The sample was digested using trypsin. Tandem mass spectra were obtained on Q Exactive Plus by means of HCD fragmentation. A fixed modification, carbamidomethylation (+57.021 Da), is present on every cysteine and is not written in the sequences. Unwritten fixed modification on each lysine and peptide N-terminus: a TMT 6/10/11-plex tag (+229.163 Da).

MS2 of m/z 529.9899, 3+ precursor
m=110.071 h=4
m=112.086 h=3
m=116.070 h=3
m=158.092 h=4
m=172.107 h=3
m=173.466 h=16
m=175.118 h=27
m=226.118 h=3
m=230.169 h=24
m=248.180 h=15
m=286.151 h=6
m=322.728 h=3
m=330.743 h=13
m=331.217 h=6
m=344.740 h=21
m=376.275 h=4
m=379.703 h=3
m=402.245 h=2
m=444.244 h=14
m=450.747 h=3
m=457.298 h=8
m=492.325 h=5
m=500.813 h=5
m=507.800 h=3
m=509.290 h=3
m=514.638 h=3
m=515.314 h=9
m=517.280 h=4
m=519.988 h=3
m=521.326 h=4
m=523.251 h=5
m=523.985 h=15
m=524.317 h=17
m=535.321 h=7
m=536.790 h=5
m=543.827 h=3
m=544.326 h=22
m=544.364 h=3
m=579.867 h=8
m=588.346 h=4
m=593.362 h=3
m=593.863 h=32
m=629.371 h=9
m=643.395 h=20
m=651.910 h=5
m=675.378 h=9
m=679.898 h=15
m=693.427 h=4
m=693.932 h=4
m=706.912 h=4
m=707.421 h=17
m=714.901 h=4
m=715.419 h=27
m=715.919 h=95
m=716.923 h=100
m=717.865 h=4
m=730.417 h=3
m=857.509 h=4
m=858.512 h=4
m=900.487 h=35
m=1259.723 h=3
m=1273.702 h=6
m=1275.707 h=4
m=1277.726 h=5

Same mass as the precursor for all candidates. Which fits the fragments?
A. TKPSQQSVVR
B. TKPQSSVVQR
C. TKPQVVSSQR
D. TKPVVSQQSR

B, namely TKPQSSVVQR.

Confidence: 99%
Peaks accounted for:
175.12  y1 +R
402.25  y3 +VQ
588.35  y5 +SV
675.38  y6 +S
900.49  y8 +PQ
450.75  y8^2
629.37  y9^2 +K
331.22  b1 +T
344.74  b2^2 +K
457.30  b4^2 +PQ
500.81  b5^2 +S
544.33  b6^2 +S
593.86  b7^2 +V
643.40  b8^2 +V
707.42  b9^2 +Q
158.09  y1-NH3
286.15  y2-NH3
535.32  b6-H2O^2
523.99  precursor-H2O^3
524.32  precursor-NH3^3
112.09  Imm-R-NH3
230.17  tag ion